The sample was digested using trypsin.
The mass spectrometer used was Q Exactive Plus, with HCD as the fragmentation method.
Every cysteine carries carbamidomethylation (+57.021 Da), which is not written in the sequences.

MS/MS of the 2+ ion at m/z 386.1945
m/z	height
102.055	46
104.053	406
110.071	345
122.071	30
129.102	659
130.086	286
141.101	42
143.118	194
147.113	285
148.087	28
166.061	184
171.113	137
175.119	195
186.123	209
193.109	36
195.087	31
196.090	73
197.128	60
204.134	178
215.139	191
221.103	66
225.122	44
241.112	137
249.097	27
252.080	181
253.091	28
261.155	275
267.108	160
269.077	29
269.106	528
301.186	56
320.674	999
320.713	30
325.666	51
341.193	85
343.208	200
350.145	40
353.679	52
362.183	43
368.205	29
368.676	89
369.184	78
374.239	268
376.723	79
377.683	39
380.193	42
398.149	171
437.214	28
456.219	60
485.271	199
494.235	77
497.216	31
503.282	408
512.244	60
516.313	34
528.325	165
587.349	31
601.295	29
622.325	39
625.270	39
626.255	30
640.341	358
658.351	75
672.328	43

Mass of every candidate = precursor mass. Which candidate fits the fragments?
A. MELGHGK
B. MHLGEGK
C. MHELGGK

C
Matches among the b and y ions: 6 for A, 7 for B and 10 for C.

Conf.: very strong, 99%
Ions assigned: 102.06 [imm. E], 104.05 [imm. M], 110.07 [imm. H], 129.10 [y1-H2O], 130.09 [y1-NH3], 143.12 [internal-LG-CO], 147.11 [y1], 171.11 [internal-LG], 186.12 [y2-H2O], 204.13 [y2], 241.11 [a2], 249.10 [internal-HE-H2O], 261.16 [y3], 267.11 [internal-HE], 269.11 [b2], 320.67 [y6(2+)], 362.18 [internal-HEL-H2O], 374.24 [y4], 377.68 [precursor-NH3(2+)], 380.19 [internal-HEL], 398.15 [b3], 437.21 [internal-HELG], 485.27 [y5-H2O], 503.28 [y5], 622.33 [y6-H2O], 625.27 [b6], 640.34 [y6]